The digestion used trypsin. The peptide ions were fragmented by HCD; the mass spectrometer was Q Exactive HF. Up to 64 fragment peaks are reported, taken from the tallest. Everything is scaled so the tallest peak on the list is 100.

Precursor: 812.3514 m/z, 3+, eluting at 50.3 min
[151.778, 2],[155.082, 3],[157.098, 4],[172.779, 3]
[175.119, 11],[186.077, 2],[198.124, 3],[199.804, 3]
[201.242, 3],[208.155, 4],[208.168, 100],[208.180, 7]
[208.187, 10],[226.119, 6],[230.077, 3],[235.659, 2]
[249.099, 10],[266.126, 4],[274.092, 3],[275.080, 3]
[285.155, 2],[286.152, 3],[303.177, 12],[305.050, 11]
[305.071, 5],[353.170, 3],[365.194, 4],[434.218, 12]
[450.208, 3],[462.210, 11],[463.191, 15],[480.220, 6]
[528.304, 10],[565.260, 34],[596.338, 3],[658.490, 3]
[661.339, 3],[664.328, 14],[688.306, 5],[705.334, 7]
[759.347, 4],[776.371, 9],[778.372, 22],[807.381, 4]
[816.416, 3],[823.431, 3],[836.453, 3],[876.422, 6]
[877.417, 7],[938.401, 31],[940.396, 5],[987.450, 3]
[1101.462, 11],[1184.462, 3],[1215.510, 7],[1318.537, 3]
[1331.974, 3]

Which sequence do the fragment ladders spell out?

Precursor record: m/z 812.3514 | charge 3+ | neutral mass 2434.032 Da.

y ladder from the C-terminus, baseline water + proton = 19.018:
y1 175.119: +156.101 = R
y2 303.177: +128.058 = Q
y3 434.218: +131.041 = M
y4 565.260: +131.042 = M
y5 664.328: +99.068 = V
y6 778.372: +114.044 = N
y7 938.401: +160.029 = C(+57.02)
y8 1101.462: +163.061 = Y
y9 1215.510: +114.048 = N
From the final y ion to the full peptide (MH+): 1219.53 = an unread stretch

Stepping through the b ions from the N-terminus, beginning from a proton (1.007):
b2 266.126: +265.119 = possibly H + Q (order not shown)
b3 365.194: +99.068 = V
b4 480.220: +115.026 = D
b6 705.334: +225.114 = possibly P + Q (order not shown)
b7 776.371: +71.037 = A
b8 877.417: +101.046 = T

Across the two ladders, b 877.417 to the complement of y 1215.510: 343.12 = an unread stretch

That gives [265.119 Da]VD[225.114 Da]AT[343.12 Da]NYC(cam)NVMMQR; these steps do not settle the rest.

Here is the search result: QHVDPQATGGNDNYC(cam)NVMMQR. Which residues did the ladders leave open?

Gap 265.119 -> QH (265.117)
Gap 225.114 -> PQ (225.111)
Gap 343.12 -> GGND (343.113)
Total: 2434.021 Da calculated, 2434.032 Da from the precursor.

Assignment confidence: 99%
Explained peaks:
* 175.119 = y1
* 198.124 = internal PQ-CO
* 226.119 = internal PQ
* 230.077 = internal ND
* 249.099 = b2-NH3
* 266.126 = b2
* 275.080 = internal C(cam)N
* 286.152 = y2-NH3
* 303.177 = y2
* 353.170 = b6++
* 365.194 = b3
* 434.218 = y3
* 462.210 = b4-H2O
* 463.191 = b4-NH3
* 480.220 = b4
* 565.260 = y4
* 664.328 = y5
* 688.306 = b6-NH3
* 705.334 = b6
* 759.347 = b7-NH3
* 776.371 = b7
* 778.372 = y6
* 877.417 = b8
* 938.401 = y7
* 1101.462 = y8
* 1215.510 = y9